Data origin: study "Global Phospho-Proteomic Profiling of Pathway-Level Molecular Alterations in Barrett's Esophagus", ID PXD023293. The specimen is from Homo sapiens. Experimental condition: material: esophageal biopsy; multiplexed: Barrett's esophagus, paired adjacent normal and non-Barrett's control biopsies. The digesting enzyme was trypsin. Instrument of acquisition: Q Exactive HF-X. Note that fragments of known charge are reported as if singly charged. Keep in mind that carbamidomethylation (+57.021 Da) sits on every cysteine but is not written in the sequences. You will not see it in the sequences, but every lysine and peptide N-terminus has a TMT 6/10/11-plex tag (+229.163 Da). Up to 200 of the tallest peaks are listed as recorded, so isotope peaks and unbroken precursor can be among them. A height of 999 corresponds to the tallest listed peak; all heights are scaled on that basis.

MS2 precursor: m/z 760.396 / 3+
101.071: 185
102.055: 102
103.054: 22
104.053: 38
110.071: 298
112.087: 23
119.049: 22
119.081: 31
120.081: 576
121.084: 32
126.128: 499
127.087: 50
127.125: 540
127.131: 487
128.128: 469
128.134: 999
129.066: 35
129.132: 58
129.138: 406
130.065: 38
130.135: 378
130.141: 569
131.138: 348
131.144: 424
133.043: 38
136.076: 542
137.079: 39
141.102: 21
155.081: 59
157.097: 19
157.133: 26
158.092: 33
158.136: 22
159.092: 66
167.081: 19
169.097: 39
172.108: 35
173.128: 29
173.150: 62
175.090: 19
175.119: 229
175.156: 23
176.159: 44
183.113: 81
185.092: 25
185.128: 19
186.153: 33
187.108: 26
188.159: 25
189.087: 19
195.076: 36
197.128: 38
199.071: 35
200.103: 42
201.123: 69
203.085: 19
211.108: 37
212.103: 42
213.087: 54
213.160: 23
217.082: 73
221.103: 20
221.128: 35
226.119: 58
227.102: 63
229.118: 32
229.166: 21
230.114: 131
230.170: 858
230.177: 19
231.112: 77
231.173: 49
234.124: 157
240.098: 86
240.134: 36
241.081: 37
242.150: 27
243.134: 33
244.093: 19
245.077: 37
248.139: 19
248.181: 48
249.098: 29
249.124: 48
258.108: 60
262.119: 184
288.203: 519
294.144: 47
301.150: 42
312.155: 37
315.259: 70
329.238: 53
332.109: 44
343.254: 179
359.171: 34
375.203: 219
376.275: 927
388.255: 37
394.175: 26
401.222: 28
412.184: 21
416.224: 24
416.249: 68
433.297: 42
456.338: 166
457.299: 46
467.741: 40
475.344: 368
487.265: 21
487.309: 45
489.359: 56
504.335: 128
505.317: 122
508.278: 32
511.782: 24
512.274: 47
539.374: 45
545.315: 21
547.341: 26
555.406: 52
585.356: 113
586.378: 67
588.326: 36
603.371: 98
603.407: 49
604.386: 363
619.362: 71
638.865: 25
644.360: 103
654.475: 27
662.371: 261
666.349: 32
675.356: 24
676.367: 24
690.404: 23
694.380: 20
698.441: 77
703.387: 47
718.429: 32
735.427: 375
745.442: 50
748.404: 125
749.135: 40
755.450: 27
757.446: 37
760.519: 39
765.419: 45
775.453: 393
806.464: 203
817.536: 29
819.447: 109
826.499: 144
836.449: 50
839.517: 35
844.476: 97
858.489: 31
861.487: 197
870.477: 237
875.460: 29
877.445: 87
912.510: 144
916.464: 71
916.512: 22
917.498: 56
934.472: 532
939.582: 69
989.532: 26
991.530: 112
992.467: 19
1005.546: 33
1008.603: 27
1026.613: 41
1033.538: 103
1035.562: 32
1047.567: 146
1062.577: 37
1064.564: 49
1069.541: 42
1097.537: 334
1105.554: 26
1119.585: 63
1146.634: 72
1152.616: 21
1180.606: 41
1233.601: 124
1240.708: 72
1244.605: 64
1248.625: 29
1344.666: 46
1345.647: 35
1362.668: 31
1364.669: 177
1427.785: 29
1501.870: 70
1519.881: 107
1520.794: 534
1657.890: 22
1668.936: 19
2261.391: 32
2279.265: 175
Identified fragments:
376.28  y1
475.34  y2
604.39  y3
735.43  y4
806.46  y5
1035.56  y7
343.25  b1
456.34  b2
603.37  b3
690.40  b4
819.45  b5
934.47  b6
1097.54  b7
1244.61  b8
1345.65  b9
586.38  y3-H2O
916.51  y6-H2O
917.50  y6-NH3
539.37  b3-CH4SO
755.45  b5-CH4SO
870.48  b6-CH4SO
916.46  b6-H2O
1033.54  b7-CH4SO
1180.61  b8-CH4SO
315.26  a1
1069.54  a7
301.15  int. TQA
332.11  int. SED
394.18  int. YFT-H2O
412.18  int. YFT
101.07  immonium Q
102.06  immonium E
104.05  immonium M
120.08  immonium F
136.08  immonium Y
230.17  tag ion
126.13  reporter ion
127.13  reporter ion
127.13  reporter ion
128.13  reporter ion
128.13  reporter ion
129.13  reporter ion
129.14  reporter ion
130.14  reporter ion
130.14  reporter ion
131.14  reporter ion
131.14  reporter ion
121.08  immonium F 13C
137.08  immonium Y 13C
231.17  tag ion 13C
Assignment: LLM(+15.99)SEDYFTQAMEVK
Reliability: 0.99
Elemental formula: C96[13C]8H165N19[15N]2O31S2 | Monoisotopic mass: 2278.1631 Da | Protein match: Leucine-rich PPR motif-containing protein, mitochondrial (LRPPRC, P42704) | Position in protein: 1076-1090 | Taxon: Homo sapiens | Neutral mass: 2278.166 Da | Residues whose order the peaks leave open: none